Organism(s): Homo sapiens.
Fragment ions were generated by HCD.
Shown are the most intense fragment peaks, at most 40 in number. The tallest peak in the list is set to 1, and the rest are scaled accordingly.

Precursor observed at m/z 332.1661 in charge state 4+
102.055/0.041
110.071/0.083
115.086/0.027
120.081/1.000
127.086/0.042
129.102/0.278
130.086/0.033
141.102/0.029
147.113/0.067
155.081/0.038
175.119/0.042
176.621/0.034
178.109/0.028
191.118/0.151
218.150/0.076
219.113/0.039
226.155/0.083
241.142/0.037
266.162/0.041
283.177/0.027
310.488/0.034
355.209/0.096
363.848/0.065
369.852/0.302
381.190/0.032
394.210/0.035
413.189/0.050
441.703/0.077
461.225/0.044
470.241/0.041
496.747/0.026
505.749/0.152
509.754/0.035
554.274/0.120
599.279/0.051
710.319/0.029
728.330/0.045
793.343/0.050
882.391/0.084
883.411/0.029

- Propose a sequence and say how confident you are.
  FAPKGPEEDHKA
Confidence: very high

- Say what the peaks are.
  102.06 -> imm(E); 110.07 -> imm(H); 120.08 -> imm(F); 127.09 -> internal GP-CO; 155.08 -> internal GP; 178.11 -> y3 2+; 191.12 -> a2; 218.15 -> y2; 219.11 -> b2; 226.16 -> internal PK; 266.16 -> internal HK; 283.18 -> internal PKG; 355.21 -> y3; 369.85 -> y10 3+; 381.19 -> internal DHK; 413.19 -> y7 2+; 441.70 -> y8 2+; 470.24 -> y4; 496.75 -> y9-H2O 2+; 505.75 -> y9 2+; 554.27 -> y10 2+; 599.28 -> y5; 710.32 -> y6-H2O; 728.33 -> y6; 882.39 -> y8

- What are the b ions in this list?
  b2.

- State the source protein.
  Ubiquinol-cytochrome c reductase complex assembly factor 2 (UQCC2, Q9BRT2), residues 115 to 126.

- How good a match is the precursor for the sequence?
  Theoretical m/z = 332.1676, thus error = -4.4 ppm.

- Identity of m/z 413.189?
  The peak at m/z 413.189 is the ion y7 2+, which here means the last 7 residues (PEEDHKA), charge 2+.